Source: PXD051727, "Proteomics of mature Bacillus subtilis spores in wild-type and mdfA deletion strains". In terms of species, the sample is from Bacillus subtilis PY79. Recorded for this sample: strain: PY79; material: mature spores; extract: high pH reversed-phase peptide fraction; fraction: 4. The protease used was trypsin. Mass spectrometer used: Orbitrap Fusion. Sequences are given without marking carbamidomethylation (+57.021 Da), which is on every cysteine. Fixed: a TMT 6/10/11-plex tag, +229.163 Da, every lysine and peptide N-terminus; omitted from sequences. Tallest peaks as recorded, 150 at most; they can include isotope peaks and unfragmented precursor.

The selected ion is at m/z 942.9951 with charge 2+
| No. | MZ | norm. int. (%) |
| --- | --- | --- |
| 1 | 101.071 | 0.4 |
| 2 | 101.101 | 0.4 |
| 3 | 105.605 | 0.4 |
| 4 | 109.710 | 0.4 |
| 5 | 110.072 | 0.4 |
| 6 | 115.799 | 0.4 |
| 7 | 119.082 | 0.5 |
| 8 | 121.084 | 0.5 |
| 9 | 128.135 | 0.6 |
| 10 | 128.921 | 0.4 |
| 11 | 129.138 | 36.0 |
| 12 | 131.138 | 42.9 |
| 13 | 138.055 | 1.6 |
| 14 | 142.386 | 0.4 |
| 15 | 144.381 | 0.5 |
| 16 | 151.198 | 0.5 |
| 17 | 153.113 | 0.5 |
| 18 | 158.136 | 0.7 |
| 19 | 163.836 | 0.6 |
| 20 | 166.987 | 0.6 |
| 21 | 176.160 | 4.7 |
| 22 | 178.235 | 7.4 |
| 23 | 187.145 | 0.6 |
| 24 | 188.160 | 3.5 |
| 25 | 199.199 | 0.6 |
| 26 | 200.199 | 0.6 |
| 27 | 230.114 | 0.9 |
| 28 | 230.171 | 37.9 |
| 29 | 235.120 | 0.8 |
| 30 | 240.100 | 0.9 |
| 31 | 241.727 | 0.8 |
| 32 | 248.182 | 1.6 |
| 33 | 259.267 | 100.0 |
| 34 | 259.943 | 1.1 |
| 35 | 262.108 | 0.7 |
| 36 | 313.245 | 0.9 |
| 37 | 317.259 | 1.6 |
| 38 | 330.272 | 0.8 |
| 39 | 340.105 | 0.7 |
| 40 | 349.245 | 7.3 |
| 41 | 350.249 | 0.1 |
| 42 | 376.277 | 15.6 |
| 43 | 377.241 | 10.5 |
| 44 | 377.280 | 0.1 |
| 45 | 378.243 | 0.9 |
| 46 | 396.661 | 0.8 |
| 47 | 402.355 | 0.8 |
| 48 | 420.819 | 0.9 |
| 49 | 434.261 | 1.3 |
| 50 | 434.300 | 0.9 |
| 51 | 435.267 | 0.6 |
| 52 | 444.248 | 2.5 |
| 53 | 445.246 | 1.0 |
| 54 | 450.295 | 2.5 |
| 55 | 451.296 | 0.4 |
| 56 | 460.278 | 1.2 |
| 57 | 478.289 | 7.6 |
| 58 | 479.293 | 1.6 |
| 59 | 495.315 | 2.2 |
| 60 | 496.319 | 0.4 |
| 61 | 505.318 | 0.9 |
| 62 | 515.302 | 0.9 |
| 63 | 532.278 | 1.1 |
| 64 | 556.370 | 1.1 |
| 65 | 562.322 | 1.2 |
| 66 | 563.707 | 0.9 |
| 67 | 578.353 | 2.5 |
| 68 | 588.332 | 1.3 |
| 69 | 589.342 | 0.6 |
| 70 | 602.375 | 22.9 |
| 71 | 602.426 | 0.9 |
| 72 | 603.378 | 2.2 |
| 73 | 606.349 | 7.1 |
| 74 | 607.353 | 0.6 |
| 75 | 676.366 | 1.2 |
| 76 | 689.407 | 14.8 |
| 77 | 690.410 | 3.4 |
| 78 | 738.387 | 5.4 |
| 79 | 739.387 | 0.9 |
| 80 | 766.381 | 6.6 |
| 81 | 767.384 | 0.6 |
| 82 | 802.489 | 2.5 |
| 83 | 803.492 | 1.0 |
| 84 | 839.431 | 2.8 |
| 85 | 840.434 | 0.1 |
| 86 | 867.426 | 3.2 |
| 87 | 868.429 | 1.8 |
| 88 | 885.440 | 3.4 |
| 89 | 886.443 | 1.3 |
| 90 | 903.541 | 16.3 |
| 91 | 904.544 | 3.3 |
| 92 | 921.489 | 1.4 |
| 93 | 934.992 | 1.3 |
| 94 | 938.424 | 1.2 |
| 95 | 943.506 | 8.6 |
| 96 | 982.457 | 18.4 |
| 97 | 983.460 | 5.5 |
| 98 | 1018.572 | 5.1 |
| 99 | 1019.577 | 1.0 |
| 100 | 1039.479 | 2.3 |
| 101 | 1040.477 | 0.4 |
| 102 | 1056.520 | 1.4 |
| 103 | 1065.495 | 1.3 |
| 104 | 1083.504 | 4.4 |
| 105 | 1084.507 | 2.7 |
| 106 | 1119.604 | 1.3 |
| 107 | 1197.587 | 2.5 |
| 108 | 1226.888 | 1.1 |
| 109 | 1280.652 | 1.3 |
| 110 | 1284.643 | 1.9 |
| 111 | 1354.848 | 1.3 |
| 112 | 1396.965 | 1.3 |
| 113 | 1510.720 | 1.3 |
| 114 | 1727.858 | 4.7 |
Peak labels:
m/z 101.071: Q immonium
m/z 128.135: tag reporter
m/z 129.138: tag reporter
m/z 131.138: tag reporter
m/z 230.114: int TQ
m/z 230.171: intact tag
m/z 349.245: a1
m/z 350.249: a1 M+1
m/z 376.277: y1
m/z 377.241: b1
m/z 377.280: y1 M+1
m/z 378.243: b1 M+1
m/z 450.295: a2
m/z 451.296: a2 M+1
m/z 460.278: b2-H2O
m/z 478.289: b2
m/z 479.293: b2 M+1
m/z 505.318: y2
m/z 578.353: a3
m/z 588.332: b3-H2O
m/z 602.375: y3
m/z 603.378: y3 M+1
m/z 606.349: b3
m/z 607.353: b3 M+1
m/z 689.407: y4
m/z 690.410: y4 M+1
m/z 738.387: a4
m/z 739.387: a4 M+1
m/z 766.381: b4
m/z 767.384: b4 M+1
m/z 802.489: y5
m/z 803.492: y5 M+1
m/z 839.431: a5
m/z 840.434: a5 M+1
m/z 867.426: b5
m/z 868.429: b5 M+1
m/z 903.541: y6
m/z 904.544: y6 M+1
m/z 982.457: b6
m/z 983.460: b6 M+1
m/z 1018.572: y7
m/z 1019.577: y7 M+1
m/z 1065.495: b7-H2O
m/z 1083.504: b7
m/z 1084.507: b7 M+1
Putative peptide: FTQCTN(deam)TISPEK
Assignment confidence: 99%
Formula: C76[13C]8H135N17[15N]2O27S
Error: +2.8 ppm
Backbone bonds with an ion: 11 of 11
Protein's organism: Bacillus subtilis
Order not fixed by the main ion series: none